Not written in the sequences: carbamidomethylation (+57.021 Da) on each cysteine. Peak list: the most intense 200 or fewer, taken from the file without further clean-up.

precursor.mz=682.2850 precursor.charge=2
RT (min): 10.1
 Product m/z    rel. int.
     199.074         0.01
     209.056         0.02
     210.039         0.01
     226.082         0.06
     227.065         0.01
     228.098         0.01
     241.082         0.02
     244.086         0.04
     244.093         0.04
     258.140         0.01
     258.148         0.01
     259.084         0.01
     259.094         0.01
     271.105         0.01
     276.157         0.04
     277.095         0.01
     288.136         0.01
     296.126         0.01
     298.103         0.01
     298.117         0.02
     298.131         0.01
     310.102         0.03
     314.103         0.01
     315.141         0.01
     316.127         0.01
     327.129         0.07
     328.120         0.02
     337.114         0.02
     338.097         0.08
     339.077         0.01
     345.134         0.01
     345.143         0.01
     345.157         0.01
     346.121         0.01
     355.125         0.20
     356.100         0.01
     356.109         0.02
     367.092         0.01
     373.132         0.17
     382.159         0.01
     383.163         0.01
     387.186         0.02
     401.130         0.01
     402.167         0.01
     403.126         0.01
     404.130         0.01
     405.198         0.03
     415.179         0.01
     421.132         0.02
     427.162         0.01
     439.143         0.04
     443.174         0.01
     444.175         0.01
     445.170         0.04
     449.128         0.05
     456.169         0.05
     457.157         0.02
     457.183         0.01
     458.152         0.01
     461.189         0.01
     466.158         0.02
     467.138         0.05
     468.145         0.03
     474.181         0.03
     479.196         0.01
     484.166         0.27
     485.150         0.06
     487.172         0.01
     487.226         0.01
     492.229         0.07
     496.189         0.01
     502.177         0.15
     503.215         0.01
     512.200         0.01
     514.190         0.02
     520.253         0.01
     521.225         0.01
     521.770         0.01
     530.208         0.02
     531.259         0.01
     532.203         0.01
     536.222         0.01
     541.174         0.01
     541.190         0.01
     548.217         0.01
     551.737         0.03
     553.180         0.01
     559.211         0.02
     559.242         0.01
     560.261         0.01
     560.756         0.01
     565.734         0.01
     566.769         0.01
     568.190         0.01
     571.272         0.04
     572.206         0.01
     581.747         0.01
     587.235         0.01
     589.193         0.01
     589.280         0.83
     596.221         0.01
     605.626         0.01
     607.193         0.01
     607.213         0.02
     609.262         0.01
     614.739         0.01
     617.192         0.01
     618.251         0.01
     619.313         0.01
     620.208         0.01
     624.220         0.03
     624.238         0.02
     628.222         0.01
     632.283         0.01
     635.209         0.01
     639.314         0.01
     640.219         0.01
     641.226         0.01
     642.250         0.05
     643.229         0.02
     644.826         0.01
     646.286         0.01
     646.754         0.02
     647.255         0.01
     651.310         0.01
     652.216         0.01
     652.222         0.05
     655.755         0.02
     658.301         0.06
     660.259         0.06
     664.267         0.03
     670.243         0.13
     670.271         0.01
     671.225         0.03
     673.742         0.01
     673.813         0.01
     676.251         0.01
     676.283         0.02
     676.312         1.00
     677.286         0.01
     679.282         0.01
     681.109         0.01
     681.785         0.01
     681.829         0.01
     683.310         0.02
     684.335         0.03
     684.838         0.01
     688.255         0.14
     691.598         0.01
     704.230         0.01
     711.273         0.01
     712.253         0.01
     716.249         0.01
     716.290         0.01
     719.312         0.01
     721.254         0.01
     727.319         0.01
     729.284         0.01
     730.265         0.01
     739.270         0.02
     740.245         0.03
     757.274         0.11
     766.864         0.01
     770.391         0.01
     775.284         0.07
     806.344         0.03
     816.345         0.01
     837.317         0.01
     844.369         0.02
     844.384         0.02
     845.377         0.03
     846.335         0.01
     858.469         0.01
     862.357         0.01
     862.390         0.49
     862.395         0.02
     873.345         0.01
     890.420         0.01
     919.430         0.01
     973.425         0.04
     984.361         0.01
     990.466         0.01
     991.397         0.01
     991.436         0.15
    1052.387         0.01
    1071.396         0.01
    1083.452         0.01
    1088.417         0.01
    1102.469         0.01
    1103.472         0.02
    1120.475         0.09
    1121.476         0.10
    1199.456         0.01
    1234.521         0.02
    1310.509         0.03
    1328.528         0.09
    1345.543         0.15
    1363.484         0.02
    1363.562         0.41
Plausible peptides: {"ENEEWSPSEEK": "very high"}
Modifications: none
Chemical formula: C57H82N14O25
Calculated mass: 1362.5576 Da
Mass error: -1.5 ppm
Explained intensity: 65%
Cleavages seen: 9 of 10
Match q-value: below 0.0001
Source protein: 30S ribosomal protein S1 (Amuc_0247, B2UME1)
Residues: 552-562
Order not shown by the fragments: E10-K11
Ion assignments: 676.312 (y6), 589.280 (y5), 1363.562 (prec), 484.166 (b4-H2O), 355.125 (b3-H2O), 373.132 (b3), 502.177 (b4), 991.436 (y8), 688.255 (b5), 670.243 (b5-H2O), 757.274 (b6-H2O), 1121.476 (y9 13C), 1120.475 (y9), 492.229 (y4), 775.284 (b6), 658.301 (y6-H2O), 226.082 (b2-H2O), 660.259 (a5), 485.150 (b4-NH3), 973.425 (y8-H2O), 571.272 (y5-H2O), 445.170 (int. EEW), 244.093 (b2), 276.157 (y2), 551.737 (y9-H2O 2+), 845.377 (y7-NH3), 671.225 (b5-NH3), 405.198 (y3), 474.181 (a4), 559.211 (int. NEEW), 1234.521 (y10), 298.117 (int. EW-H2O), 862.395 (y7), 844.384 (y7-H2O), 356.109 (b3-NH3), 241.082 (int. EE-H2O), 387.186 (y3-H2O), 443.174 (int. PSEE), 346.121 (int. SEE), 427.162 (int. EEW-H2O), 345.134 (a3), 316.127 (int. EW), 227.065 (b2-NH3), 259.094 (int. EE), 444.175 (int. PSEE 13C), 1071.396 (b9-NH3), 532.203 (int. EEWS), 1199.456 (b10-H2O), 258.148 (y2-H2O), 1102.469 (y9-H2O), 1088.417 (b9), 288.136 (int. EW-CO)

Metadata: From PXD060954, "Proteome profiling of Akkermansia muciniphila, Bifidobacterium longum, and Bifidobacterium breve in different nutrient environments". The sample material stems from Akkermansia muciniphila ATCC BAA-835. Cleaved with trypsin. The spectra were recorded on timsTOF Pro.